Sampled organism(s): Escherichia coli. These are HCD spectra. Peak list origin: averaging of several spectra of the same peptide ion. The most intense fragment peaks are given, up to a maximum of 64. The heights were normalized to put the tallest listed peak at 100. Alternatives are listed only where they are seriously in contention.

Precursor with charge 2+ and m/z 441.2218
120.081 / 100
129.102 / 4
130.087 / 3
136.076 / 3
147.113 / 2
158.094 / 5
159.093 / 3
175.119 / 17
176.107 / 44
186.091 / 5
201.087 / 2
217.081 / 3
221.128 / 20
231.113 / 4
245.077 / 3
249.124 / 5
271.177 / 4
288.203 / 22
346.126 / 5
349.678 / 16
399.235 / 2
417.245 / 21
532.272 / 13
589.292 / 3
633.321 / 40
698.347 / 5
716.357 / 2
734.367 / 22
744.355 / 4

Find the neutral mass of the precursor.
It comes to 880.429 Da, via (m/z − 1.00728) × 2.

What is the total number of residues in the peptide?
A total of 7 residues.

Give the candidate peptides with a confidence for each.
FTTDELR, 99%

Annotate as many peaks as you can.
imm(F) (120.081); y(5) (633.321); y(2) (288.203); y(6) (734.367); y(3) (417.245); a(2) (221.128); y(1) (175.119); y(4) (532.272); y(1)-NH3 (158.094); b(2) (249.124); TDE internal (346.126); b(2)-H2O (231.113); y(2)-NH3 (271.177); DE internal (245.077); TD internal (217.081); y(6)-H2O (716.357); y(3)-H2O (399.235)

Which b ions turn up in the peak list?
b2.

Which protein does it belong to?
2-methylisocitrate lyase (prpB, P77541), residues 220 to 226.